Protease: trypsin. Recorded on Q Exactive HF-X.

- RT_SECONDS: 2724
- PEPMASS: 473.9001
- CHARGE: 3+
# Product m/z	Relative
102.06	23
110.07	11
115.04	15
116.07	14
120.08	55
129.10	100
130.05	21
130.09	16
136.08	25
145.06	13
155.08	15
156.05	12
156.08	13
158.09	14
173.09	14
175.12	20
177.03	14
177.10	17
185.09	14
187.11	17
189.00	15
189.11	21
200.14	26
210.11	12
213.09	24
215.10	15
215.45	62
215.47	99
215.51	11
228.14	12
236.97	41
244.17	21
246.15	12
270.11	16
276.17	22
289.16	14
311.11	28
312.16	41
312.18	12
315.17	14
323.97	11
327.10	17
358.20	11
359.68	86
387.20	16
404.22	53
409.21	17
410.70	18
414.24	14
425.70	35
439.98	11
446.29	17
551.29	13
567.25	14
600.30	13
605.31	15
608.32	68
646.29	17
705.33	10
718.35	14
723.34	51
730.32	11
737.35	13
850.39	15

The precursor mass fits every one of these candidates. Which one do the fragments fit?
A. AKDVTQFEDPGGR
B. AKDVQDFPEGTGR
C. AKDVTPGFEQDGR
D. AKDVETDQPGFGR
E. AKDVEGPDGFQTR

The answer is E. For the b and y ions, the match counts are 5 for A, 4 for B, 4 for C, 4 for D and 11 for E.

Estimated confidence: firm
Assignments:
mz,ion
175.12,y1
276.17,y2
404.22,y3
551.29,y4
608.32,y5
723.34,y6
410.70,y7²⁺
200.14,b2
315.17,b3
414.24,b4
600.30,b6
158.09,y1-NH3
387.20,y3-NH3
705.33,y6-H2O
270.11,internal GPD
646.29,internal PDGFQT
102.06,imm E
120.08,imm F